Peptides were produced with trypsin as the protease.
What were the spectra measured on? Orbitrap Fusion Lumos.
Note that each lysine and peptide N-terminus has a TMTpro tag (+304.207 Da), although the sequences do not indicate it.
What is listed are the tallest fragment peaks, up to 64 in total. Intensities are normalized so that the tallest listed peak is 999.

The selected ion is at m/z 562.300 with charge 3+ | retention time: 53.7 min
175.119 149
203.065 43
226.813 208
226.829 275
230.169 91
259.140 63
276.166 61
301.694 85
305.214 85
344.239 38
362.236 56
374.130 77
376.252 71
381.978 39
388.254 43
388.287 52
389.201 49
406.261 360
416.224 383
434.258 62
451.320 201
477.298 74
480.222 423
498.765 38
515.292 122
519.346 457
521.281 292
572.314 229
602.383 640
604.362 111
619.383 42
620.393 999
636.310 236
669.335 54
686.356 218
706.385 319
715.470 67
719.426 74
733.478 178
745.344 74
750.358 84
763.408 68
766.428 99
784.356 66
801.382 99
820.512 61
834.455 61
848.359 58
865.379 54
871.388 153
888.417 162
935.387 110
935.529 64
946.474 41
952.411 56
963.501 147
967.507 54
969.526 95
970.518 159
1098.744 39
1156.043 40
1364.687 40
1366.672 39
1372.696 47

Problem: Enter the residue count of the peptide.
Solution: Number of residues: 13.

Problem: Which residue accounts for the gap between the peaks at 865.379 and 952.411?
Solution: Spacing 87.032 -> serine (S), residue mass 87.032.

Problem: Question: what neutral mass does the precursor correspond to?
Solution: Using (m/z − 1.00728) × 3, the mass is 1683.878 Da.

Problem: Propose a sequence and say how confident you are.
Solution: TLTISDNGVGM(+15.99)TR
Probability correct: 0.99
Next best: none

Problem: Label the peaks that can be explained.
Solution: 175.119 [y1], 276.166 [y2], 480.222 [y4], 636.310 [y6], 750.358 [y7], 865.379 [y8], 952.411 [y9], 406.261 [b1], 519.346 [b2], 620.393 [b3], 733.478 [b4], 820.512 [b5], 935.529 [b6], 259.140 [y2-NH3], 416.224 [y4-CH4SO], 515.292 [y5-CH4SO], 572.314 [y6-CH4SO], 686.356 [y7-CH4SO], 801.382 [y8-CH4SO], 848.359 [y8-NH3], 888.417 [y9-CH4SO], 935.387 [y9-NH3], 602.383 [b3-H2O], 715.470 [b4-H2O], 203.065 [SD internal], 374.130 [SDNG internal], 305.214 [tag ion]

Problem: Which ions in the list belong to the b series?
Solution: b1, b2, b3, b4, b5 and b6.

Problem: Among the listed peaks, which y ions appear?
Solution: y1, y2, y4, y6, y7, y8 and y9.

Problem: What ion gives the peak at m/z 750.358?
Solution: The peak at m/z 750.358 is y7: the last 7 residues (NGVGMTR), charge 1+.